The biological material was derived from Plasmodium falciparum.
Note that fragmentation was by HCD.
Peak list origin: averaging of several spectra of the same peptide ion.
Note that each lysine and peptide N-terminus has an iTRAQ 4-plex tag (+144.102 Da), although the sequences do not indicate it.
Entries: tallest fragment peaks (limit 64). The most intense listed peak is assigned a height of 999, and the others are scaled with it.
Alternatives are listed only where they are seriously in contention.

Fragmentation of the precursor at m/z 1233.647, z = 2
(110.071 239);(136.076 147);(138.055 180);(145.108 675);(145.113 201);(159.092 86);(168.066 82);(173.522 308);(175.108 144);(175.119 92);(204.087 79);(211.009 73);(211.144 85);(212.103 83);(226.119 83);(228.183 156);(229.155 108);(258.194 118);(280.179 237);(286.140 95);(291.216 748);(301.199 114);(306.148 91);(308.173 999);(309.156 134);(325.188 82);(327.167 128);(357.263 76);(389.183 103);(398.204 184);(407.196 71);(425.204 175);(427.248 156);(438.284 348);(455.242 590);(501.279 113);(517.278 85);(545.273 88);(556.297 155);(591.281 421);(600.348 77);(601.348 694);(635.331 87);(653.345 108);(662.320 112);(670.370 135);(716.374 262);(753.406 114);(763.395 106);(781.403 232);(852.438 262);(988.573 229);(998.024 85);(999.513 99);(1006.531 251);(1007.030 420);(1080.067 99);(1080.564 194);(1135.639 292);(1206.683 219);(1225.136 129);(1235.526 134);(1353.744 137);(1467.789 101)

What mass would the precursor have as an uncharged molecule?
2465.279 Da; that is (m/z − 1.00728) times 2.

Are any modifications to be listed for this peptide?
None to report.

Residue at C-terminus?
Residue: lysine (K).

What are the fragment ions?
y1 +K (291.216); y2 +F (438.284); y3 +Y (601.348); y4 +D (716.374); y5 +K (988.573); y6 +F (1135.639); y7 +A (1206.683); y8 +F (1353.744); y9 +N (1467.789); y14^2+ (1006.531); y15^2+ +F (1080.067); b1 +Y (308.173); b2 +F (455.242); b4 +PT (653.345); b5 +Q (781.403); b6 +A (852.438); b7 +F (999.513); y14-17^2+ (998.024); b4-18 (635.331); b5-18 (763.395); a1 (280.179); a2 (427.248); a5 (753.406); prec-17^2+ (1225.136); internal-PTQ-18 (309.156); internal-PTQ (327.167); internal-PTQA (398.204); internal-PTQAF (545.273); imm Y (136.076); whole tag (145.108); y14^2+ M+1 (1007.030); y15^2+ M+1 (1080.564)

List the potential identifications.
YFPTQAFNFAFKDYFK, probability 99%

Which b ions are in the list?
b1, b2, b4, b5, b6 and b7.

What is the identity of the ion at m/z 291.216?
The peak at m/z 291.216 is the ion y1, which here means the last residue (K), charge 1+.